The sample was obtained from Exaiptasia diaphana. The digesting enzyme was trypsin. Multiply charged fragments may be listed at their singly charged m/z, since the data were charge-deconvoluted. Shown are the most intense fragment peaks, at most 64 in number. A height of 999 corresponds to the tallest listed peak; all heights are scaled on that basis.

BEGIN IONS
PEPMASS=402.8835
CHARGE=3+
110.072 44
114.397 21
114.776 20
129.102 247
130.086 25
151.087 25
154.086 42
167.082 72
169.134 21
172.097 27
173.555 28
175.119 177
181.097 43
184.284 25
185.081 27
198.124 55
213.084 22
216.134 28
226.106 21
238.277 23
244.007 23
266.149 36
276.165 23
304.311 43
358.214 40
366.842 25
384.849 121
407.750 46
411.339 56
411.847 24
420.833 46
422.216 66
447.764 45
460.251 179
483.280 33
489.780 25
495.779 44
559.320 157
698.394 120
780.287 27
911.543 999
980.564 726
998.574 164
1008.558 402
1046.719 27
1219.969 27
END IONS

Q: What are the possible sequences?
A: KS(ph)PVRVPSTR
Probability: 99%

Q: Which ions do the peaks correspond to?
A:
175.119 → y1
198.124 → b2-H3PO4
276.165 → y2
358.214 → y6^2
407.750 → y7^2
447.764 → y8-NH3^2
460.251 → y4
559.320 → y5
698.394 → y6-NH3
911.543 → y8
980.564 → y9-H3PO4

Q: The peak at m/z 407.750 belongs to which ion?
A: The m/z 407.750 peak is y7^2, meaning the last 7 residues (VRVPSTR), charge 2+.

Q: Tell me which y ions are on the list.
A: y1, y2, y4, y5, y6, y7 and y8.

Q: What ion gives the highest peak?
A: The ion y8 accounts for m/z 911.543: the last 8 residues (PVRVPSTR), charge 1+.

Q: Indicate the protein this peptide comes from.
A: Telomeric repeat-binding factor 2-interacting protein 1 (A0A913YBT1), residues 214 to 223.